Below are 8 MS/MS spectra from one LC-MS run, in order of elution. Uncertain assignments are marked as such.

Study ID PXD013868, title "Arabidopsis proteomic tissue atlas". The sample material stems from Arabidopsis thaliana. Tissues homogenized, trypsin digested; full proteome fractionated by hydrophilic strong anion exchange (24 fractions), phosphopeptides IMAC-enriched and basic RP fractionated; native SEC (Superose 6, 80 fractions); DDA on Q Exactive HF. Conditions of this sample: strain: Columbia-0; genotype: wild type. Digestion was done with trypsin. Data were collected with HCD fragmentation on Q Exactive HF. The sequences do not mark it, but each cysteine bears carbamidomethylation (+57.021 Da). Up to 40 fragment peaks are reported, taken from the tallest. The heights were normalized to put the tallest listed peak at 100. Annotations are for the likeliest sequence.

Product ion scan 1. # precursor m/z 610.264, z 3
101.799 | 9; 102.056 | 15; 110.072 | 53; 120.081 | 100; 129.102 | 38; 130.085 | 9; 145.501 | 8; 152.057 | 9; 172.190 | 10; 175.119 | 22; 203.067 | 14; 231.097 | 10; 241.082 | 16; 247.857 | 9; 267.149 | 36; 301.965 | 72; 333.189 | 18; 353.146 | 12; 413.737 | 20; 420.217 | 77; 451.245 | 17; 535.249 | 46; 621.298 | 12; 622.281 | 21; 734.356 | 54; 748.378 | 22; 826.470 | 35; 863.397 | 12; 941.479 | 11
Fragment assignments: y1 +R 175.119, y3 +GT 333.189, y4 +S 420.217, y5 +N[+0.9840] 535.249, y6 +S 622.281, b3 +FFR 451.245, b6 +PAE 748.378, a2 267.149, DS internal 203.067, Imm-E 102.056, Imm-F 120.081
Candidate: FFRPAENDDDSN[+0.9840]SGTR - 55%; FFRPAEN[+0.9840]DDDSNSGTR - 30%; something unlisted - 15%

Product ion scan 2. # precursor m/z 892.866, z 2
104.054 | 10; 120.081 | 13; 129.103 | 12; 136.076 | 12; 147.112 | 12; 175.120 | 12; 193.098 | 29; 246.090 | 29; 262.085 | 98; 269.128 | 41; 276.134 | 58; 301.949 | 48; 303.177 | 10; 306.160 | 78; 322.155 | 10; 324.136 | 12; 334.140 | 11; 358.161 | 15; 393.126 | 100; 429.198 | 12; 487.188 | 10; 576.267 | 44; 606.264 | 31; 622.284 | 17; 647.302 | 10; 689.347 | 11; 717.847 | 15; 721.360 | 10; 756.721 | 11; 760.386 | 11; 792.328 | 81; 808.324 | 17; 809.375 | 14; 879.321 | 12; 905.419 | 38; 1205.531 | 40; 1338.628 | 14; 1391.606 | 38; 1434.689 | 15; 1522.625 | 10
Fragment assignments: y1 +R 175.120, y2 +M 306.160, y6 606.264, y8 +GE 792.328, y9 +I 905.419, y12 +GNE 1205.531, y13 +W 1391.606, y14 +M 1522.625, b2 +M[+15.9949]N 262.085, b3 +M 393.126, b7 879.321, NM internal 246.090, EIGE internal 429.198, Imm-M 104.054
Candidate: M[+15.9949]NMWGNEIGEGGADMR selected as M+1 - 80%; MNM[+15.9949]WGNEIGEGGADMR selected as M+1 - 15%

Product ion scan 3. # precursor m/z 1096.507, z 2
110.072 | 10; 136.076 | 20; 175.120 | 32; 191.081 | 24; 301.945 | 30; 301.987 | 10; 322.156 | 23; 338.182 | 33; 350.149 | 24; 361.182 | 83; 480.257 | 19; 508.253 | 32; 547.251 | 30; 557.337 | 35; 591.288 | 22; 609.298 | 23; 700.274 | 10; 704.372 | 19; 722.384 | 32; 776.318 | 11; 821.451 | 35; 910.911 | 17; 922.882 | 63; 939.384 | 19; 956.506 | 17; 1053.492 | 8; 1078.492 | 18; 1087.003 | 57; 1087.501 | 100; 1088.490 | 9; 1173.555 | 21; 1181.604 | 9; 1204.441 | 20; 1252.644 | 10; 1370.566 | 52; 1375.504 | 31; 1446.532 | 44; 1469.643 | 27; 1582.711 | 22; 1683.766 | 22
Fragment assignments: y1 +R 175.120, y3 +GE 361.182, y5 +AD 547.251, y7 +ND 776.318, y8 +Y 939.384, y12 1370.566, y13 +V 1469.643, y14 +L 1582.711, y15 +T 1683.766, y16^2+ +H 910.911, b5 508.253, b6 +T 609.298, b7 +L 722.384, b8 +V 821.451, b12 1252.644, b6-18 591.288, b7-18 704.372, a5 480.257, precursor-18^2+ 1087.003, precursor-17^2+ 1087.501, Imm-H 110.072, Imm-Y 136.076
Candidate: ELGAHTLVCSALYNDADGER selected as M+1 - 99%

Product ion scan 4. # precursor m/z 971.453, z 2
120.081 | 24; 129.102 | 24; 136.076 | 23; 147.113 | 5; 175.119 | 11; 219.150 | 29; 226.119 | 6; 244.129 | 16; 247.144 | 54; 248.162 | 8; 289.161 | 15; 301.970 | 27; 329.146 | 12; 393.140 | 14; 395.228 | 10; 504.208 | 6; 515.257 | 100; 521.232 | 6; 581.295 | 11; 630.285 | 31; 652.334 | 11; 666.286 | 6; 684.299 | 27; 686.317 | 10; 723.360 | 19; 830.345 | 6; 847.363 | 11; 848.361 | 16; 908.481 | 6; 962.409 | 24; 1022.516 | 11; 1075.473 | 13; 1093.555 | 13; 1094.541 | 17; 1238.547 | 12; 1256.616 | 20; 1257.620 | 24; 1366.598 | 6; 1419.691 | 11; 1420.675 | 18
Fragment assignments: y1 +K 147.113, y2 +T 248.162, y3 +F 395.228, y5 +GE 581.295, y6 +A 652.334, y7 +A 723.360, y10 +DAI 1022.516, y11 +A 1093.555, y12 +Y 1256.616, y13 +Y 1419.691, b3 +YND 393.140, b4 +K 521.232, b5 +Y 684.299, b6 +Y 847.363, y1-18 129.102, b4-17 504.208, b5-18 666.286, b6-17 830.345, AAGE internal 329.146, Imm-F 120.081, Imm-Y 136.076, b6 M+1 848.361, y12 M+1 1257.620
Candidate: YNDKYYADAIAAGEFTK selected as M+2 - 90%

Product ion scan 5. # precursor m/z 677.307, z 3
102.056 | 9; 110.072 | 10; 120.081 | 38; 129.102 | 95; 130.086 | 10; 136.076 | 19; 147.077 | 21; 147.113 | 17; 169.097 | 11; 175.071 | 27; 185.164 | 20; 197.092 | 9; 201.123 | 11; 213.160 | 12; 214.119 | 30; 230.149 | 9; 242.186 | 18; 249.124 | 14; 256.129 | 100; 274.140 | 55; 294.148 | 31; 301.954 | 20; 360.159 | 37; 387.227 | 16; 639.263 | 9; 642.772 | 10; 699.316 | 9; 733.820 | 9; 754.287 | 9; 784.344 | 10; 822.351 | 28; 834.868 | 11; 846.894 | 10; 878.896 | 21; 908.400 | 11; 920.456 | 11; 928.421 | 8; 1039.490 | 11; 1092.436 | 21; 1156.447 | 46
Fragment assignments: y1 +K 147.113, y2 +M[+15.9949] 294.148, y5 +ETD 639.263, y6 +D 754.287, y9 +PW[+3.9949]D 1156.447, y10^2+ +K 642.772, y11^2+ +I 699.316, y13^2+ +MD 822.351, y14^2+ +L 878.896, y15^2+ +V 928.421, b2 +SS 175.071, b3 +V 274.140, b4 +L 387.227, y1-18 129.102, y1-17 130.086, y2-64 230.149, y14-64^2+ 846.894, b3-18 256.129, a2 147.077, VL-28 internal 185.164, VL internal 213.160, IK internal 242.186, LMD internal 360.159, Imm-E 102.056
Candidate: SSVLMDIKPW[+3.9949]DDETDM[+15.9949]K - 85%; something unlisted - 15%

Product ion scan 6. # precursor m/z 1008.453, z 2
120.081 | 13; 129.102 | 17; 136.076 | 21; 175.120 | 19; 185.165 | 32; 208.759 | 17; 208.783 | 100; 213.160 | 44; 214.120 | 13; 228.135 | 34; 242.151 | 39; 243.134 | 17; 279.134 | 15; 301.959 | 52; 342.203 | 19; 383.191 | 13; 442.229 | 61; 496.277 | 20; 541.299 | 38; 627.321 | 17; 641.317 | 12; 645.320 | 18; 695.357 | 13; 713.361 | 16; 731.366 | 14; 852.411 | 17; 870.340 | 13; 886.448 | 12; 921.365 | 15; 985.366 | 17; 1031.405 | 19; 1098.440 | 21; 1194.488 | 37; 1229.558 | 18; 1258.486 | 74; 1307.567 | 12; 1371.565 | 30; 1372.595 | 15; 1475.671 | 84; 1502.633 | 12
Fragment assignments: y1 +R 175.120, y6 870.340, y7 +D 985.366, y8 +I 1098.440, y9 +C 1258.486, y10 +I 1371.565, y11 +M 1502.633, b2 +VL 213.160, b3 +E 342.203, b6 +ATM 645.320, y7-64 921.365, y9-64 1194.488, y10-64 1307.567, b5-18 496.277, b6-18 627.321, a2 185.165
Candidate: VLEATMICIDNSEW[+31.9898]M[+15.9949]R - 85%; something unlisted - 15%

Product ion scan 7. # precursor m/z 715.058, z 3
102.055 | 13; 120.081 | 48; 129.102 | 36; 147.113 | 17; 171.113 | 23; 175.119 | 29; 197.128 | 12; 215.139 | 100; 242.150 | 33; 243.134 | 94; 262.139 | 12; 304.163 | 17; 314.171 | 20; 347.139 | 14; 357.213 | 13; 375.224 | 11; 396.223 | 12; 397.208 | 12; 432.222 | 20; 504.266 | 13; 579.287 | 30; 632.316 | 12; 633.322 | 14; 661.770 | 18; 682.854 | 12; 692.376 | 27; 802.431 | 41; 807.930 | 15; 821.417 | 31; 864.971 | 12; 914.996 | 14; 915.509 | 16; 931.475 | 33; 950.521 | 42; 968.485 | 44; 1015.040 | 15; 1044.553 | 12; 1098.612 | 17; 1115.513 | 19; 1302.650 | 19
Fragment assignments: y1 +K 147.113, y2 +D 262.139, y3 +L 375.224, y4 +E 504.266, y5 +Q 632.316, y7 +GL 802.431, y8 +E 931.475, y9 +I 1044.553, y11 +EE 1302.650, y14^2+ +ALK 807.930, y16^2+ +TL 914.996, y17^2+ +A 950.521, y18^2+ +E 1015.040, b2 +LE 243.134, b3 +A 314.171, b10 1098.612, y1-18 129.102, y3-18 357.213, b4-18 397.208, a2 215.139, GL internal 171.113, LQ internal 242.150, Imm-E 102.055, y5 M+1 633.322
Candidate: LEATLALKEEIEGLQELDK selected as M+1 - 99%

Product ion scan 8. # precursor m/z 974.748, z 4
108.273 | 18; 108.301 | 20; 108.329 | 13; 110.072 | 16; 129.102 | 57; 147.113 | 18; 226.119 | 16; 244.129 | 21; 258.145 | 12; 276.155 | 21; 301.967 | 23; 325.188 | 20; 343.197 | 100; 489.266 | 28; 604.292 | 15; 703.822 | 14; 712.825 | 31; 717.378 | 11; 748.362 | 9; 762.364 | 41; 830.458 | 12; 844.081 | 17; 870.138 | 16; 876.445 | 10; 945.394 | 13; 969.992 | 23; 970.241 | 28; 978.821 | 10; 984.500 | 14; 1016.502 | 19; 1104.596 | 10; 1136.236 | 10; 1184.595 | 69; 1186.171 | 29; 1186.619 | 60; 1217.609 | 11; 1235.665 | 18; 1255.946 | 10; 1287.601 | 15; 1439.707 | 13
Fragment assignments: y1 +K 147.113, y2 +E 276.155, y4 +NV 489.266, y5 +D 604.292, y6 +I 717.378, y7 +L 830.458, y19^2+ 1104.596, y21^2+ +VY 1235.665, y30^3+ 1184.595, y31^3+ +V 1217.609, y32^3+ +D 1255.946, b2 +KD 244.129, b3 +V 343.197, b8 945.394, b11 +QLT 1287.601, b12^2+ +H 712.825, b13^2+ +V 762.364, y1-18 129.102, y2-18 258.145, b2-18 226.119, b3-18 325.188, b12-18^2+ 703.822, precursor-17^4+ 969.992, Imm-H 110.072, precursor-17^4+ M+1 970.241
Candidate: KDVPCETDQLTHVYTFILRPDATYSILIDNVEK selected as M+2 - 90%